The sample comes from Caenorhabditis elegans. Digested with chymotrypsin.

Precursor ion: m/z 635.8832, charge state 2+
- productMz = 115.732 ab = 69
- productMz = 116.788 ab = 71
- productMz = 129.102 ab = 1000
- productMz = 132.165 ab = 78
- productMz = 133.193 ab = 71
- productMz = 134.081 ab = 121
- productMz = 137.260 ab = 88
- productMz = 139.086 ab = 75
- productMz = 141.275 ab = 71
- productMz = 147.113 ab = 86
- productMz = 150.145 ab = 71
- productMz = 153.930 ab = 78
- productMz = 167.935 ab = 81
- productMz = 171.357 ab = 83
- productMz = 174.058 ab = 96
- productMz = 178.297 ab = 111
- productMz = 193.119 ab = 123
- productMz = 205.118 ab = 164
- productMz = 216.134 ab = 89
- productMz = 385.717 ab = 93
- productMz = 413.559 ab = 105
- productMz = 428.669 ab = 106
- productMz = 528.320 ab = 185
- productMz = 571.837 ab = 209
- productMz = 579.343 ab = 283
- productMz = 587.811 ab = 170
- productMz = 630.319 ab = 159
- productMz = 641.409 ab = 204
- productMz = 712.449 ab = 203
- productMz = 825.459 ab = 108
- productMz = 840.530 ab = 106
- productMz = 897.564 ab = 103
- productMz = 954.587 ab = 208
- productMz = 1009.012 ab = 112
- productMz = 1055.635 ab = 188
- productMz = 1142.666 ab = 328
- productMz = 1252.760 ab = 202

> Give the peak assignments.
b2 at 216.13 | y10++ at 528.32 | y11++ at 571.84 | y5 at 641.41 | y6 at 712.45 | y8 at 897.56 | y9 at 954.59 | y10 at 1055.64 | y11 at 1142.67

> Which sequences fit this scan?
KSTGGKAPRKQL
Conf.: 99%

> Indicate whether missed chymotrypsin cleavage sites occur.
There are none.

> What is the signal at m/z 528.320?
The peak at m/z 528.320 is assigned to y10++, which represents the last 10 residues (TGGKAPRKQL), charge 2+.

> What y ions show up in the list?
y5, y6, y8, y9, y10 and y11.